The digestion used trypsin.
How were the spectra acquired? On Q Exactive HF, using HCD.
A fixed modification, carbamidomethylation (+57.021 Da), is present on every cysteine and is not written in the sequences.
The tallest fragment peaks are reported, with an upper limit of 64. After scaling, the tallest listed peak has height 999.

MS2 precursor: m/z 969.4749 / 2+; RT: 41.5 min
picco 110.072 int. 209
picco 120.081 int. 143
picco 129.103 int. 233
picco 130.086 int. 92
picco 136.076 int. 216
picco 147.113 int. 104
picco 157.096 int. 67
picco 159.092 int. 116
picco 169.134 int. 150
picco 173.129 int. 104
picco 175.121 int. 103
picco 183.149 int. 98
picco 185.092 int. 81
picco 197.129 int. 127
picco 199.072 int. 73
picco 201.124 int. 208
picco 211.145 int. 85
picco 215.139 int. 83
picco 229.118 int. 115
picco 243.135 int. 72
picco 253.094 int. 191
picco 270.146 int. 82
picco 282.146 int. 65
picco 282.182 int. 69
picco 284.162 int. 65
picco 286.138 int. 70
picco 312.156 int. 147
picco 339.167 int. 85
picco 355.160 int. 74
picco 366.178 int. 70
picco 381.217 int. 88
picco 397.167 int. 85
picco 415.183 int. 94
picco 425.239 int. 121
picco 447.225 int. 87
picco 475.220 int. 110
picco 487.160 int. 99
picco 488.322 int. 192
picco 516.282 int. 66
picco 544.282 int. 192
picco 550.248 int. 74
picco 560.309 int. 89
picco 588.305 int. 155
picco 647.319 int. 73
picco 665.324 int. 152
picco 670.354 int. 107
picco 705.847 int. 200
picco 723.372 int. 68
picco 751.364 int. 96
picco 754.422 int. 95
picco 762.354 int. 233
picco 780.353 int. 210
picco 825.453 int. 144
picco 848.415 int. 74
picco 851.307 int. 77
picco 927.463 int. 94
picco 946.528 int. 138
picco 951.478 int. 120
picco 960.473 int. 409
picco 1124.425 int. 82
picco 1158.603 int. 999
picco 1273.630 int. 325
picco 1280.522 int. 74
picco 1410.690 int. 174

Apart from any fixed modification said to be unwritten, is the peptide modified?
No, none.

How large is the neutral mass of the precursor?
The m/z less the proton mass (1.00728), all multiplied by 2, is 1936.935 Da.

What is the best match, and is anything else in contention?
ELGDIHDPDTEIDSILR
Posterior probability: 99%

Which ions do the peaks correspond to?
immonium H = 110.072, internal SI-CO = 173.129, y1 = 175.121, internal SI = 201.124, a2 = 215.139, internal DI = 229.118, b2 = 243.135, internal HD = 253.094, b3-H2O = 282.146, internal LGD = 286.138, internal DIH = 366.178, b4 = 415.183, y4 = 488.322, b6-H2O = 647.319, b6 = 665.324, y12^2+ = 705.847, b7 = 780.353, y15^2+ = 848.415, y8 = 946.528, parent-H2O^2+ = 960.473, y10 = 1158.603, y11 = 1273.630, y12 = 1410.690

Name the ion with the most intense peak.
m/z 1158.603 is due to y10, that is, the last 10 residues (PDTEIDSILR), charge 1+.

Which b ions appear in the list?
b2, b4, b6 and b7.